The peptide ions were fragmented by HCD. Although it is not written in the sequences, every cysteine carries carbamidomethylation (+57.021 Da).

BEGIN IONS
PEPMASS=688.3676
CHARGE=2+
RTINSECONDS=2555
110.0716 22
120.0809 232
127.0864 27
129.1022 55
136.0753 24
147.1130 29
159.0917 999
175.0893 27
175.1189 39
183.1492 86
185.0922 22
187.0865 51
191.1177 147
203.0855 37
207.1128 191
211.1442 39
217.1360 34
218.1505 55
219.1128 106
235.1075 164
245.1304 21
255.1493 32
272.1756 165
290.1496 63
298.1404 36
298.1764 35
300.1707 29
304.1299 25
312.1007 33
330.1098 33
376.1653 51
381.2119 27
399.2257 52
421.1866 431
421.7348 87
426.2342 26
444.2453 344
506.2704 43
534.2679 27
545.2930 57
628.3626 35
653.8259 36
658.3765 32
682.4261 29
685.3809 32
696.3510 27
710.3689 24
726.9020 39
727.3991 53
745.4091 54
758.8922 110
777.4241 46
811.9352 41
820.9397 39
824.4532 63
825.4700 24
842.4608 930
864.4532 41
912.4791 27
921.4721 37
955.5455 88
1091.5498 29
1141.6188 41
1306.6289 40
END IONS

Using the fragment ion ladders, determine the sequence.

Converting the precursor at m/z 688.3676 (2+) to neutral mass gives 1374.721 Da.

The y ions, taken from the C-terminus, build up from water plus a proton (19.018):
y1 147.1130: +128.0952 = K
y2 218.1505: +71.0375 = A
y4 444.2453: +226.0948 = possibly E + P (order not shown)
y5 545.2930: +101.0477 = T
y6 658.3765: +113.0835 = L/I
y7 745.4091: +87.0326 = S
y8 842.4608: +97.0517 = P
y9 955.5455: +113.0847 = L/I
y10 1141.6188: +186.0733 = W
Last y ion to whole peptide (MH+): 234.11 = possibly A + Y, or F + S, or H + P (order not shown)

b ladder, read from the N-terminal end, beginning with a proton (1.007):
b2 235.1075: +234.1002 = possibly A + Y, or F + S, or H + P (order not shown)
b3 421.1866: +186.0791 = W
b4 534.2679: +113.0813 = L/I

These singly charged ions give only part of the sequence: [gap 234.1002]WLPSLT[gap 226.0948]AK. I and L are not distinguished.

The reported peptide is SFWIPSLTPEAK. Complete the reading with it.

Gap 234.1002 -> SF (234.100)
Gap 226.0948 -> PE (226.095)
Its calculated mass is 1374.718 Da, and the precursor gives 1374.721.

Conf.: 99%
Fragment matches:
  120.08 F immonium
  129.10 y1-H2O
  147.11 y1
  159.09 W immonium
  183.15 IP-CO internal
  185.09 PS internal
  207.11 a2
  211.14 IP internal
  218.15 y2
  235.11 b2
  272.18 WI-CO internal
  298.14 PEA internal
  298.18 IPS internal
  300.17 WI internal
  399.23 PSLT internal
  421.19 b3
  421.73 y8++
  426.23 y4-H2O
  444.25 y4
  534.27 b4
  545.29 y5
  658.38 y6
  727.40 y7-H2O
  745.41 y7
  824.45 y8-H2O
  842.46 y8
  955.55 y9
  1141.62 y10